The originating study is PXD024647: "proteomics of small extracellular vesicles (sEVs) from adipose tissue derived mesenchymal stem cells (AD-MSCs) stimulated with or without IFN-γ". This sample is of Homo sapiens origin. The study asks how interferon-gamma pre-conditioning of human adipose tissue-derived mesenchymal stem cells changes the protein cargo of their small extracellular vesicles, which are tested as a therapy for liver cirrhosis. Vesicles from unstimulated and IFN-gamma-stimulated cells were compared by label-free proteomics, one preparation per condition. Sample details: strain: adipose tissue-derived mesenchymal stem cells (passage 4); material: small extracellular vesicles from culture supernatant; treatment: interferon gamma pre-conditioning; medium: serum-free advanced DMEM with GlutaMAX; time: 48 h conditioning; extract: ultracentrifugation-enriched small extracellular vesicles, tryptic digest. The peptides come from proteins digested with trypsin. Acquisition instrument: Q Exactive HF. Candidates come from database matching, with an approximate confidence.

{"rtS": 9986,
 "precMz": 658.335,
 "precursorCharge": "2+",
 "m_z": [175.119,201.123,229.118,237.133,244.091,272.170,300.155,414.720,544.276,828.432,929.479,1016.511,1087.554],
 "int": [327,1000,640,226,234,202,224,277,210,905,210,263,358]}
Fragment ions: 175.119 y1, 828.432 y6, 414.720 y6++, 929.479 y7, 1016.511 y8, 1087.554 y9, 544.276 y9++, 229.118 b2, 300.155 b3, 201.123 a2
ID: DIASTPHE(me)LYR
Confidence: fairly high, 85%
Not ruled out: none close
Formula: C58H90N16O19
Bonds covered: 5 of 10
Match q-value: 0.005
Source protein: Collagen alpha-2(VI) chain (COL6A2, P12110)
Position in protein: 203-213